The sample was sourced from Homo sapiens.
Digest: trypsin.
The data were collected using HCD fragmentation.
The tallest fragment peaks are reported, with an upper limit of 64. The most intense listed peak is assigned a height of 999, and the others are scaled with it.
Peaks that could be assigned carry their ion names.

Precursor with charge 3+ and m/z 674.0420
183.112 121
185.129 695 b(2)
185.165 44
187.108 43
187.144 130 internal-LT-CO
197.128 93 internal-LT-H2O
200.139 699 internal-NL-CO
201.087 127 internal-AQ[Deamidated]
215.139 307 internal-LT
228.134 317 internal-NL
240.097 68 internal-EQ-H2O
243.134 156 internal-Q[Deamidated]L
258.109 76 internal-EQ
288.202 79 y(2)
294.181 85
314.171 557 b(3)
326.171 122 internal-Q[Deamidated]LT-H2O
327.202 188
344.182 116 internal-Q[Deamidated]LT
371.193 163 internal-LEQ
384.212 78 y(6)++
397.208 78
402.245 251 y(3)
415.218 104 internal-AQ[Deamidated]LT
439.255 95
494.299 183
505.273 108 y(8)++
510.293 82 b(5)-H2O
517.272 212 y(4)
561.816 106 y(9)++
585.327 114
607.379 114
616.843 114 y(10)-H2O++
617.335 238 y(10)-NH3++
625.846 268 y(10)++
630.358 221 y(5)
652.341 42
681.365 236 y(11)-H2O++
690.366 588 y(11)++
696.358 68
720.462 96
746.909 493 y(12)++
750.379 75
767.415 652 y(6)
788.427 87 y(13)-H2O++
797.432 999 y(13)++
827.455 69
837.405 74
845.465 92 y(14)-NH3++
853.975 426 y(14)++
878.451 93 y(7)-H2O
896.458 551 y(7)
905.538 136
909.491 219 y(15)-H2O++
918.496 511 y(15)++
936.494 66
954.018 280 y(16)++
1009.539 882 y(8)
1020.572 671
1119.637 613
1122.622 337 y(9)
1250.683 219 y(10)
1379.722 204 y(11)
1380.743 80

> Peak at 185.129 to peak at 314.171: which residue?
Taking the difference yields 129.042, in agreement with glutamine (Q) with deamidation, residue mass 129.043.

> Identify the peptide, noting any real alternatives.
{"LAQ[Deamidated]LTLEQILEHLDNLR": "secure, 99%"}